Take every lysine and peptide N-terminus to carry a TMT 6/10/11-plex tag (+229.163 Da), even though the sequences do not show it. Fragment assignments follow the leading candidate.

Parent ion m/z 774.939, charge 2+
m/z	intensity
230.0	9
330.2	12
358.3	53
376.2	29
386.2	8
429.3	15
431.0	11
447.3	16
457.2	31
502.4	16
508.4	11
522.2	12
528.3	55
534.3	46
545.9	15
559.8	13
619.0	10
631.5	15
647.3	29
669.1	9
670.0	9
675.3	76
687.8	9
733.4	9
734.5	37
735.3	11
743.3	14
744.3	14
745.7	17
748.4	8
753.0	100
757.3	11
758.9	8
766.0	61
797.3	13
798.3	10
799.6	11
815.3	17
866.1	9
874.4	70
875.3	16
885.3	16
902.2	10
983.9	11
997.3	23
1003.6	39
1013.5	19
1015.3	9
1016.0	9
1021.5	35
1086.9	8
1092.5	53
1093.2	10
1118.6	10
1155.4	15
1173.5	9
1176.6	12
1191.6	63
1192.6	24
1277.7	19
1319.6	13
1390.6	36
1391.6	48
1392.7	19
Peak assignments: 874.4: y7, 1021.5: y8 +F, 1092.5: y9 +A, 1191.6: y10 +V, 358.3: b1 +Q, 457.2: b2 +V, 528.3: b3 +A, 675.3: b4 +F, 885.3: b6 +PL, 1013.5: b7 +Q, 1176.6: b8 +Y, 1277.7: b9 +T, 330.2: a1, 429.3: a2, 647.3: y5-NH3 or a4, 766.0: parent-H2O++, 875.3: y7 iso1, 1192.6: y10 iso1
Hits:
1. QVAFPLQYTPR - 99%
Monoisotopic mass: 1547.8663 Da | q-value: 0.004 | Measured neutral mass: 1547.863 Da | Termini: one end was not made by the enzyme | Residues whose order the peaks leave open: P5-L6, P10-R11

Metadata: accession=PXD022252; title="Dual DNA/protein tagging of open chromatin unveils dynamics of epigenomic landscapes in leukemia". Taxonomy: Homo sapiens. Sample details: material: nuclear lysate; extract: streptavidin enrichment of biotin-tagged chromatin proteins. Digested with trypsin. Which instrument and fragmentation? LTQ Orbitrap and CID. Expect fragment mass errors of up to 0.5 m/z.